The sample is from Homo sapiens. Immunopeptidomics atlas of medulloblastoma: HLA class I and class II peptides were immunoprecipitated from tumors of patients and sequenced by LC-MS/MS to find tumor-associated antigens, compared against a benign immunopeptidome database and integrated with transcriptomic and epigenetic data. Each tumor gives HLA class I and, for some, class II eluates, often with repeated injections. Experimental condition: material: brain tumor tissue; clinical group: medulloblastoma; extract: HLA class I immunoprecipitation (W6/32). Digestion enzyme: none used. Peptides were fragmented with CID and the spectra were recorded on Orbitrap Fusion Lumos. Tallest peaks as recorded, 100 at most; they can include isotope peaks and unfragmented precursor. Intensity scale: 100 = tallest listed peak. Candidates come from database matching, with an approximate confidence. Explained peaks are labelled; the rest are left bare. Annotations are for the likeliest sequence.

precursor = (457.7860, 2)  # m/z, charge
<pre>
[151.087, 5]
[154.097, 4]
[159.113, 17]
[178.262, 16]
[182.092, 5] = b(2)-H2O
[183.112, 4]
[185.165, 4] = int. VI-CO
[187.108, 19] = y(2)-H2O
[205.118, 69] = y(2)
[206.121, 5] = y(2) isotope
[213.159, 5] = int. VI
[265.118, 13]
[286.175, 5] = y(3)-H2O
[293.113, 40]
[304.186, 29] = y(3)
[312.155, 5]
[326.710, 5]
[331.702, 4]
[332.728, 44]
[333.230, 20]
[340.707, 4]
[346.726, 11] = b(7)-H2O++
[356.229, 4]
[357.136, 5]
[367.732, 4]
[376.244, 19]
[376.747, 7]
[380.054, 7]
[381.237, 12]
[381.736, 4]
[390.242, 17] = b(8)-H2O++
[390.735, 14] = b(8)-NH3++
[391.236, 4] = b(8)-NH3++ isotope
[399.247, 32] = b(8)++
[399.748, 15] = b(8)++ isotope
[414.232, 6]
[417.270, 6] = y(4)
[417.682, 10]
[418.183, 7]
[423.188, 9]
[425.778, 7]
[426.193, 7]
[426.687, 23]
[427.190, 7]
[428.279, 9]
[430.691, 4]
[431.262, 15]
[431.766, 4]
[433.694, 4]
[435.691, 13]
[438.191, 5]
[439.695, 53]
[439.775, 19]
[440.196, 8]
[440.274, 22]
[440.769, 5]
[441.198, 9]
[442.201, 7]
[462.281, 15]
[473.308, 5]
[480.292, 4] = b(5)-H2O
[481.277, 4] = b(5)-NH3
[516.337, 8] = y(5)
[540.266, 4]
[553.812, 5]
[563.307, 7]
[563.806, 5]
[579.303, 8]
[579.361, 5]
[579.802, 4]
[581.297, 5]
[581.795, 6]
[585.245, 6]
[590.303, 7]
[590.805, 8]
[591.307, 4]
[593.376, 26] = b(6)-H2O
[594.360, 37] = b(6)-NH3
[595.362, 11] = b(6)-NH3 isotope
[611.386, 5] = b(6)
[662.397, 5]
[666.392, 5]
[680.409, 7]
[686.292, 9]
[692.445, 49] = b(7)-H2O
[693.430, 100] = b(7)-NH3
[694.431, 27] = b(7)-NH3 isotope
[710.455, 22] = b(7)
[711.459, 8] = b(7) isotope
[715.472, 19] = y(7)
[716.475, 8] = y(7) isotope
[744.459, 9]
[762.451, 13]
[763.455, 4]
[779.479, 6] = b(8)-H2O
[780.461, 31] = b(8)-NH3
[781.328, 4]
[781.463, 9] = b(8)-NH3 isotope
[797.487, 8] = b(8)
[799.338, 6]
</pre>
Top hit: QAAKVIVSV [99%]
Mods: none
Calculated monoisotopic mass: 913.5597 Da
Share of listed intensity explained: 49%
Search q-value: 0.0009
Precursor neutral mass: 913.557 Da